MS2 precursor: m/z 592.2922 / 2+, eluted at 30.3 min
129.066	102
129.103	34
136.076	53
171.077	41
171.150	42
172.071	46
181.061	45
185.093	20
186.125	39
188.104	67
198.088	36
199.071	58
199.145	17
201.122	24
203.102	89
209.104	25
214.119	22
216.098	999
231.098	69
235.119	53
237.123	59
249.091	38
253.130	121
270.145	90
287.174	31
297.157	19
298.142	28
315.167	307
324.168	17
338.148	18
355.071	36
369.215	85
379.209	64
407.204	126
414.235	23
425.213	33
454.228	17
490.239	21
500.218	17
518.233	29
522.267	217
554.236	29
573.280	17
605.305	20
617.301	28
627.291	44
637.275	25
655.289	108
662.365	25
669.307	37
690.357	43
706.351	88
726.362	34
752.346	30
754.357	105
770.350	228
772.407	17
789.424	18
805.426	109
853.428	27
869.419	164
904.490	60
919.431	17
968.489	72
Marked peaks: internal VV-CO 171.150 | internal NV-CO 186.125 | a2 188.104 | b2-H2O 198.088 | b2-NH3 199.071 | internal VV 199.145 | internal VT 201.122 | internal AH 209.104 | internal NV 214.119 | b2 216.098 | y2-H2O 235.119 | internal TM(ox) 249.091 | y2 253.130 | internal PTA 270.145 | a3 287.174 | b3-H2O 297.157 | b3-NH3 298.142 | b3 315.167 | y3 324.168 | y4-H2O 407.204 | b4 414.235 | y4 425.213 | y5 522.267 | y6-CH4SO 605.305 | y6 669.307 | y7-CH4SO 706.351 | y7-H2O 752.346 | y7 770.350 | y8-CH4SO 805.426 | y8 869.419 | y9-CH4SO 904.490 | y9 968.489
Ranking: {"TNVVTM(ox)PTAHP": "99%"}
Modified residues: oxidation on M6
Calculated monoisotopic mass: 1182.5703 Da
Intensity explained: 70%
Species: Homo sapiens
Stretches of unproven order: T1-N2, H10-P11

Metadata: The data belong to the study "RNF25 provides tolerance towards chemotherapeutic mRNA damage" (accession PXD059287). organism=Homo sapiens. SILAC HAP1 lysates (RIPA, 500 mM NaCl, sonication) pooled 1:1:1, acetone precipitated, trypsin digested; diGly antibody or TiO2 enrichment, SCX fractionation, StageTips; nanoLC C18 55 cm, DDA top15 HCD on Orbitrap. Sample conditions: strain: HAP1; material: cells; dose: 5 µM; time: 4 hours; extract: diGly (ubiquitin remnant) peptide enrichment. The sample was digested using trypsin. Peptides were fragmented with HCD and the spectra were recorded on Q Exactive Plus.